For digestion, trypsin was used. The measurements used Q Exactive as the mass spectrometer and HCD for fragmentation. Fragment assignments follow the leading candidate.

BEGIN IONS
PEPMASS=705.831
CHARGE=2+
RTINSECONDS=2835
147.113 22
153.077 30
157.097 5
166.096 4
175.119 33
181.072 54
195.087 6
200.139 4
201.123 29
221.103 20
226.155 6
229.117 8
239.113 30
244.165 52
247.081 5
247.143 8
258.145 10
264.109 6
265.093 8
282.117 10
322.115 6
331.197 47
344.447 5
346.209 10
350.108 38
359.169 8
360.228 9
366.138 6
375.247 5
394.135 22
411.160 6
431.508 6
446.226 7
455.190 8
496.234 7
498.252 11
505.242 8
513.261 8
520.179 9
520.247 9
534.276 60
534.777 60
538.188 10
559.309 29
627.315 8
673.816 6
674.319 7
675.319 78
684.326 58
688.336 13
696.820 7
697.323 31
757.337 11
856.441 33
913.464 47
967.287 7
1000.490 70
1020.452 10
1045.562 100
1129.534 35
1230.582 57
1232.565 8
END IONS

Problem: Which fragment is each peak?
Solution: y1 at 147.113; y2 at 244.165; y3 at 331.197; y4 at 446.226; y5 at 559.309; y8 at 856.441; y9 at 913.464; y10 at 1000.490; y11 at 1129.534; y12 at 1230.582; b1 at 181.072; b2 at 282.117; b3 at 411.160; y2-H2O at 226.155; b2-H2O at 264.109; a1 at 153.077; parent-H2O²⁺ at 696.820; parent-NH3²⁺ at 697.323; internal-LD-CO at 201.123; internal-LD at 229.117

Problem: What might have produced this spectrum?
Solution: (+43.01)-HTESGPAELDSPK (highly likely, 90%)

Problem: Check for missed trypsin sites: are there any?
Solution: None were missed.